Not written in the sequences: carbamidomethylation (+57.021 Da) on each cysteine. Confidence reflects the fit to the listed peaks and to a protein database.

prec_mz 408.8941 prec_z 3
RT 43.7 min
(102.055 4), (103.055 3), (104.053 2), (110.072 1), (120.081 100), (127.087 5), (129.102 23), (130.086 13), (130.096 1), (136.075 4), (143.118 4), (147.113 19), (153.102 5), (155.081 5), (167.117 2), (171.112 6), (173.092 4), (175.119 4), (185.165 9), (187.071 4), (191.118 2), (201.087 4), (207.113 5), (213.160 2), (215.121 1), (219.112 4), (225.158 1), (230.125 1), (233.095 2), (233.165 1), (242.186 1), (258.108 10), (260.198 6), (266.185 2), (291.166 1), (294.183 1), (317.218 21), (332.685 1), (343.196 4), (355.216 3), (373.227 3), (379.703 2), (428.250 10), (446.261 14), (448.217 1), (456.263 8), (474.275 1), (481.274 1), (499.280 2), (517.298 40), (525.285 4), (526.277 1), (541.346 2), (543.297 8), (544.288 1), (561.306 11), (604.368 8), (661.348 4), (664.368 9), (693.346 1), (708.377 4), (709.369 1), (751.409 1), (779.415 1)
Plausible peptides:
1) KLMTSFAEGLK - firm, 99%
Formula: C55H93N13O16S
Calculated monoisotopic mass: 1223.6584 Da
Precursor error: +1.7 ppm
Backbone bonds with an ion: 9 of 10
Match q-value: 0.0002
Organism: Felis catus
Peak identities:
(102.055 4) (imm. E), (103.055 3) (?), (104.053 2) (imm. M), (110.072 1) (?), (120.081 100) (imm. F), (127.087 5) (?), (129.102 23) (y(1)-H2O), (130.086 13) (y(1)-NH3), (130.096 1) (?), (136.075 4) (?), (143.118 4) (int. GL-CO), (147.113 19) (y(1)), (153.102 5) (?), (155.081 5) (?), (167.117 2) (?), (171.112 6) (int. GL), (173.092 4) (int. AE-CO), (175.119 4) (?), (185.165 9) (?), (187.071 4) (int. EG), (191.118 2) (int. FA-CO), (201.087 4) (int. AE), (207.113 5) (?), (213.160 2) (?), (215.121 1) (y(4)-NH3 2+), (219.112 4) (int. FA), (225.158 1) (b(2)-NH3), (230.125 1) (?), (233.095 2) (int. MT), (233.165 1) (?), (242.186 1) (b(2)), (258.108 10) (int. AEG), (260.198 6) (y(2)), (266.185 2) (?), (291.166 1) (?), (294.183 1) (?), (317.218 21) (y(3)), (332.685 1) (y(6) 2+), (343.196 4) (?), (355.216 3) (b(3)-H2O), (373.227 3) (b(3)), (379.703 2) (?), (428.250 10) (y(4)-H2O), (446.261 14) (y(4)), (448.217 1) (?), (456.263 8) (b(4)-H2O), (474.275 1) (b(4)), (481.274 1) (?), (499.280 2) (?), (517.298 40) (y(5)), (525.285 4) (?), (526.277 1) (?), (541.346 2) (?), (543.297 8) (b(5)-H2O), (544.288 1) (?), (561.306 11) (b(5)), (604.368 8) (?), (661.348 4) (?), (664.368 9) (y(6)), (693.346 1) (?), (708.377 4) (b(6)), (709.369 1) (?), (751.409 1) (?), (779.415 1) (b(7))

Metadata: This sample is of Felis catus origin. Experimental condition: strain: domestic short hair; material: kidney; health: AA amyloidosis with renal failure; setting: animal shelter. Digestion enzyme: trypsin. Recorded with HCD fragmentation (instrument: Q Exactive).